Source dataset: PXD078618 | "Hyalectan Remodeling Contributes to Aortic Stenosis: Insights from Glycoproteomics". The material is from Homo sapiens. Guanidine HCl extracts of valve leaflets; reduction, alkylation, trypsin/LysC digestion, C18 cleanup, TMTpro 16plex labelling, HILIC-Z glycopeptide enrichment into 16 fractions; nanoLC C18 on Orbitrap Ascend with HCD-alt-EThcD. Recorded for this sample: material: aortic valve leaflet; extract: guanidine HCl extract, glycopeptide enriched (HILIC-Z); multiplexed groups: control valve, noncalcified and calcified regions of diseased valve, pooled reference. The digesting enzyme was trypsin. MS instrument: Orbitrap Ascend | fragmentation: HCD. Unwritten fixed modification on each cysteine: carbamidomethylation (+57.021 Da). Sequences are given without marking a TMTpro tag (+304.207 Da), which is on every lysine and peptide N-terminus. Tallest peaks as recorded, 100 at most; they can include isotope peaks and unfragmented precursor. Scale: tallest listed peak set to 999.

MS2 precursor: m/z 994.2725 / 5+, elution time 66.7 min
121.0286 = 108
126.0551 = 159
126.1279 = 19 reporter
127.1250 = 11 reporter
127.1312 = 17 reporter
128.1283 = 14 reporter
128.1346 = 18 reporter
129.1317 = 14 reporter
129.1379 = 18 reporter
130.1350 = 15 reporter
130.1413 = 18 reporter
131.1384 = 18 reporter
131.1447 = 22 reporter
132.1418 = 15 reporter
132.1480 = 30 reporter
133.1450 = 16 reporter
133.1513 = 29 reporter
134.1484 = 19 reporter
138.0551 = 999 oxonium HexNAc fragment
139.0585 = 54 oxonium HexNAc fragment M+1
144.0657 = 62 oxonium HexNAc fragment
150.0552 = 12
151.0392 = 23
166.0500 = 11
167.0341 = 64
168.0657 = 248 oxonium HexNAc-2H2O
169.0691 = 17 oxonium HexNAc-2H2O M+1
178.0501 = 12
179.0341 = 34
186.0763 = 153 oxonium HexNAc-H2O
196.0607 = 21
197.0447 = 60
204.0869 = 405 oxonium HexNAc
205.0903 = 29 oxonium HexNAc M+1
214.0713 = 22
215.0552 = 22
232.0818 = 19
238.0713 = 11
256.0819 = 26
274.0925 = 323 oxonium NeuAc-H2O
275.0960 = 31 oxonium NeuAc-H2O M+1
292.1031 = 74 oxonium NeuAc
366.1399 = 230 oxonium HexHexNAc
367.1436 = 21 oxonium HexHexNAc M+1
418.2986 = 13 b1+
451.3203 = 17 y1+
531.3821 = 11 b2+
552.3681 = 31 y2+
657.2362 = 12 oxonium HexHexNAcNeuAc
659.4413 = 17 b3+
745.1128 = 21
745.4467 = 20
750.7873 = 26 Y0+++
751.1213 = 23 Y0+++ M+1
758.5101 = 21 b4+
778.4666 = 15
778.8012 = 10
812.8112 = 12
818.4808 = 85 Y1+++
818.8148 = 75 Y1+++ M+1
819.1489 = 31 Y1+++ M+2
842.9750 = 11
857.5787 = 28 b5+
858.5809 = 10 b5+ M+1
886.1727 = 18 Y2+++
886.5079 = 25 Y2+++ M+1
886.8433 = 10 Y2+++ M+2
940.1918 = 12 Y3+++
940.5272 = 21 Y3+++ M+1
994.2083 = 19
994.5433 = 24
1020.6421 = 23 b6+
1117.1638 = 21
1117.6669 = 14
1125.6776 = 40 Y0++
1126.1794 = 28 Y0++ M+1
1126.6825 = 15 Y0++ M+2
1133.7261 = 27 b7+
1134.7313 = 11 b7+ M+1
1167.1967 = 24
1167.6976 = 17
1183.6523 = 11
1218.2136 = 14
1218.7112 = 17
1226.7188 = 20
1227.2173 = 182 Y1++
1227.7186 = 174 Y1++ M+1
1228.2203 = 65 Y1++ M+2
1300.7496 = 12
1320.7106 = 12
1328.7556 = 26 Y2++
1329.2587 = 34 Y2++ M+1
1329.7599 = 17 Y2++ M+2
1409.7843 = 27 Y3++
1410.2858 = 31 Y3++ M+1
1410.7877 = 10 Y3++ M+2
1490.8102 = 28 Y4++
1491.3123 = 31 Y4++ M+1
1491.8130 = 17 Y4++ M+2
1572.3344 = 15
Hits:
  LLQVVYLHSNNITK carrying about 2717 Da of N-glycan of unsettled composition [high]